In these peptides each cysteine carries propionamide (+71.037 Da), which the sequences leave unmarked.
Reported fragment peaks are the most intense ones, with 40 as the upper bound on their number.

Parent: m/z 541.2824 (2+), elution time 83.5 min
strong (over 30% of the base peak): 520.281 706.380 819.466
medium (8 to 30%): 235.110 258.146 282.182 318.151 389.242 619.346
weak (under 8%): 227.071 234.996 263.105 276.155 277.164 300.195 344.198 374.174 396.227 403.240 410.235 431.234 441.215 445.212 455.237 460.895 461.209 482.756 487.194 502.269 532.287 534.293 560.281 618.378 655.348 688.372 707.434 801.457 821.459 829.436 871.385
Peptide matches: {"DFLSVMLEK": "99%"}
Mods: none
Formula: C49H80N10O15S
Calculated monoisotopic mass: 1080.5525 Da
Backbone bonds with an ion: 6 of 8
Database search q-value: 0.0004
Source protein: Glutathione S-transferase kappa 1 (GSTK1, Q9Y2Q3)
Protein positions: 86-94
Species: Homo sapiens
Measured neutral mass: 1080.550 Da
Fragment ions: 706.380 y6; 819.466 y7; 520.281 y4; 235.110 a2; 619.346 y5; 258.146 y2-H2O; 389.242 y3; 318.151 int. SVM; 263.105 b2; 431.234 int. LSVM; 445.212 b4-H2O; 688.372 y6-H2O; 276.155 y2; 801.457 y7-H2O; 374.174 int. MLE; 344.198 int. VML; 502.269 y4-H2O; 410.235 y7(2+)

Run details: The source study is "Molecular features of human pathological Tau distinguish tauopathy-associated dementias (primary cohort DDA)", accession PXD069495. This sample is of Homo sapiens origin. Proteins were cut into peptides with trypsin. Acquisition instrument: timsTOF Pro.